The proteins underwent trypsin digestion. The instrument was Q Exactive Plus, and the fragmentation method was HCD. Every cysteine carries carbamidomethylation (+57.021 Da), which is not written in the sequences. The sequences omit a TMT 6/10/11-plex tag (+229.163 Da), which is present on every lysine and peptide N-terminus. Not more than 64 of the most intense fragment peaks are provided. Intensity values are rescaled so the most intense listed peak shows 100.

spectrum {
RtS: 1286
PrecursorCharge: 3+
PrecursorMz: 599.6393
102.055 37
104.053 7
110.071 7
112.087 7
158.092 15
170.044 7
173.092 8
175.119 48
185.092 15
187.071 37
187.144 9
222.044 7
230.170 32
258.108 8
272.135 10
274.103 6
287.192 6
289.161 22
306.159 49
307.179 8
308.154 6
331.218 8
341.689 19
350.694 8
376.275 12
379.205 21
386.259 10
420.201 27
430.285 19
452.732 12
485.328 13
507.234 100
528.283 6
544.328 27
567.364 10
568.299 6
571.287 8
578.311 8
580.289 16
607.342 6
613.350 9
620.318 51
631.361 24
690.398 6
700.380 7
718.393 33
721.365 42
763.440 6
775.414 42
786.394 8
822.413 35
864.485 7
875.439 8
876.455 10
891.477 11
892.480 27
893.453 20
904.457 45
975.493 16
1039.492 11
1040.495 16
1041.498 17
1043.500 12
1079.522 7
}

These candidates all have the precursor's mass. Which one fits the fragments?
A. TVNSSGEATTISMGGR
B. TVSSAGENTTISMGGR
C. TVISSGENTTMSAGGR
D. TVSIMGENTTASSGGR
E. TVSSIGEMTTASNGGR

The answer is A. b and y ions with a match: 17 for A, 10 for B, 4 for C, 4 for D and 4 for E.

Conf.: firm
Annotated peaks: {"175.12": "y1", "289.16": "y3", "420.20": "y4", "507.23": "y5", "620.32": "y6", "721.37": "y7", "822.41": "y8", "893.45": "y9", "1079.52": "y11", "331.22": "b1", "430.29": "b2", "544.33": "b3", "631.36": "b4", "718.39": "b5", "775.41": "b6", "904.46": "b7", "975.49": "b8", "158.09": "y1-NH3", "272.14": "y3-NH3", "875.44": "y9-H2O", "613.35": "b4-H2O", "700.38": "b5-H2O", "690.40": "a5", "173.09": "internal AT", "187.07": "internal GE", "258.11": "internal GEA", "274.10": "internal SGE", "102.06": "imm(E)", "104.05": "imm(M)", "112.09": "imm(R-NH3)", "230.17": "cleaved tag"}